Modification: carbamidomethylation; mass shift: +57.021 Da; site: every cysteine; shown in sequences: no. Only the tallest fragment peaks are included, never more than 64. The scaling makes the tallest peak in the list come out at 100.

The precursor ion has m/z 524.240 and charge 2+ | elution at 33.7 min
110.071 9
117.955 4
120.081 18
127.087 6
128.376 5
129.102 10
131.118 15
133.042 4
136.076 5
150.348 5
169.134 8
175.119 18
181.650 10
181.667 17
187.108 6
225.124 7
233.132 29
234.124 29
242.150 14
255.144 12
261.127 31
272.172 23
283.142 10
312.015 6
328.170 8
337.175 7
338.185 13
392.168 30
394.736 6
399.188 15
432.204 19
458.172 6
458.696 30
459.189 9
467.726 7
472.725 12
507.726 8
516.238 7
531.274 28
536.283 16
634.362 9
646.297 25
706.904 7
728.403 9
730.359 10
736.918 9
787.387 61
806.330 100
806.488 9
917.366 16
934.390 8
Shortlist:
#1 IQCDVCPR (confidence 0.99)
Modified residues: only the fixed ones
Formula: C41H70N14O14S2
Monoisotopic mass: 1046.4637 Da
Cleavages seen: 7 of 7
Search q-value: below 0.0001
Protein match: Probable pyruvate formate lyase activating protein PflA (Formate acetyltransferase activating enzyme) ([pyruvate formate-lyase] activating enzyme) (pflA, P95188)
Organism: Mycobacterium tuberculosis
Neutral mass: 1046.465 Da
Peak annotations: 806.330: y6; 458.696: y7-H2O(2+); 531.274: y4; 646.297: y5; 272.172: y2; 432.204: y3; 175.119: y1; 917.366: y7-NH3; 242.150: b2; 255.144: y2-NH3; 459.189: y7-NH3(2+); 934.390: y7; 225.124: b2-NH3; 133.042: immonium C(cam)

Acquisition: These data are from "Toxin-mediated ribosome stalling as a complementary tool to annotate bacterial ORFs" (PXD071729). The sample is from Mycobacterium tuberculosis H37Rv. enzyme=trypsin. Instrument: Orbitrap Eclipse.